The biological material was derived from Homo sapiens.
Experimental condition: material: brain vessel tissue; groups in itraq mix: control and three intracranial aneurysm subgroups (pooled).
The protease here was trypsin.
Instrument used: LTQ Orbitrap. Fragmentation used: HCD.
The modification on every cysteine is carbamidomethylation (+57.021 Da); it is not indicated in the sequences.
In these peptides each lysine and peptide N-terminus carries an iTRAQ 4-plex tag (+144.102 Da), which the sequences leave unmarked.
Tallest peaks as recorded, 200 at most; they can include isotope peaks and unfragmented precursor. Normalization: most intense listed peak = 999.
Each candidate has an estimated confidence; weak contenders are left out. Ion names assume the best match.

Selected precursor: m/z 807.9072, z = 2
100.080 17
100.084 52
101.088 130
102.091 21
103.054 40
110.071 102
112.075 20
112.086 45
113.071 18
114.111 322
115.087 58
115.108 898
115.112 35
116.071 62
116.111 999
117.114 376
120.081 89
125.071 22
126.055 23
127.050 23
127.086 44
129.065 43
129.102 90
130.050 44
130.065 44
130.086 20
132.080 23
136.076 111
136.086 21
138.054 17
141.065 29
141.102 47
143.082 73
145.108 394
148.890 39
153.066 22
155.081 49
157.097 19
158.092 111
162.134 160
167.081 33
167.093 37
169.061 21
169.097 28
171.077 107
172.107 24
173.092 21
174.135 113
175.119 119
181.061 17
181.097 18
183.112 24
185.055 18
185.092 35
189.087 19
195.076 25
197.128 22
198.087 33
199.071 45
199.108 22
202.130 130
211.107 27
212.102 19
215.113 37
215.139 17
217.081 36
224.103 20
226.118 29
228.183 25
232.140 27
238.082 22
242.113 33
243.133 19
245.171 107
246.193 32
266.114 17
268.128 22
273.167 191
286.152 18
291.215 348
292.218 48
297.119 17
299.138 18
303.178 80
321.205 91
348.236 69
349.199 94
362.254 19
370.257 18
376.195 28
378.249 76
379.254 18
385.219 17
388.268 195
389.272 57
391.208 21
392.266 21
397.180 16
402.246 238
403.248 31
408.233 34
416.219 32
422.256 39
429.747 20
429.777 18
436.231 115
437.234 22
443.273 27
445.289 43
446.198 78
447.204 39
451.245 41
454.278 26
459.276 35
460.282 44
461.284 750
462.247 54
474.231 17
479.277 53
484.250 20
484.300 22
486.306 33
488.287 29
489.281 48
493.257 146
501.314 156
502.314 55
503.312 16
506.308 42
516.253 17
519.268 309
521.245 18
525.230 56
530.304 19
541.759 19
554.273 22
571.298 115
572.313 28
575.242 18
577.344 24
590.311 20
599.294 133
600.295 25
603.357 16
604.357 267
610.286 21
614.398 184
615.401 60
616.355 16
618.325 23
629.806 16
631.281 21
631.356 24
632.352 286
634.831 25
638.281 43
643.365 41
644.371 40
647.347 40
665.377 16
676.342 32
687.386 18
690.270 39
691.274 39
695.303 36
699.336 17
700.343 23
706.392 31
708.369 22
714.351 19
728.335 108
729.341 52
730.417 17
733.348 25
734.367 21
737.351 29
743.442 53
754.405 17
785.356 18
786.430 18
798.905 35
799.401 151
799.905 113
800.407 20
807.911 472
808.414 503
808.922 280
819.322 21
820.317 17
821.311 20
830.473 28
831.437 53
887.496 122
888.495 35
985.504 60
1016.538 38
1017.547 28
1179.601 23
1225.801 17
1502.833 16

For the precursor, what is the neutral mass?
1613.800 Da, i.e. (m/z − 1.00728) × 2.

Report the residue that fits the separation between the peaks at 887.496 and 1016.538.
The separation is 129.042, consistent with glutamate (E) at residue mass 129.043.

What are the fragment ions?
y1 +R (175.119), y2 +G (232.140), y3 +A (303.178), y4 +V (402.246), y5 +V (501.314), y6 +I (614.398), y7 +E (743.442), y8 +S (830.473), y9 +G (887.496), y10 +E (1016.538), y11 +Y (1179.601), b1 +Q (273.167), b2 +Y (436.231), b3 +Y (599.294), b4 +E (728.335), b5 +G (785.356), y1-NH3 (158.092), y2-NH3 (215.113), y3-NH3 (286.152), y4-NH3 (385.219), a1 (245.171), a2 (408.233), a3 (571.298), a4 (700.343), precursor-H2O++ (798.905), precursor-NH3++ (799.401), precursor++ (807.911), imm(R-NH3) (112.086), imm(Y) (136.076), tag ion (145.108), reporter ion (114.111), reporter ion (115.108), reporter ion (115.112), reporter ion (116.111), reporter ion (117.114), y4 iso1 (403.248), b2 iso1 (437.234), y5 iso1 (502.314), b3 iso1 (600.295), y6 iso1 (615.401), b4 iso1 (729.341), precursor-NH3++ iso1 (799.905), precursor-NH3++ iso2 (800.407), precursor++ iso1 (808.414), precursor++ iso2 (808.922), y9 iso1 (888.495), y10 iso1 (1017.547)

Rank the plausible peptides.
QYYEGSEIVVAGR
Estimated confidence: 90%
Alternative assignments: none found

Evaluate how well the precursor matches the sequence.
The error is -10.7 ppm, given a calculated m/z of 807.9158.

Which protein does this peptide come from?
Inter-alpha-trypsin inhibitor heavy chain H1 (ITIH1, P19827), residues 502 to 514.

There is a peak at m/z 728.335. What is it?
Peak m/z 728.335 -> b4: the first 4 residues (QYYE), charge 1+.

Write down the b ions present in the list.
b1, b2, b3, b4 and b5.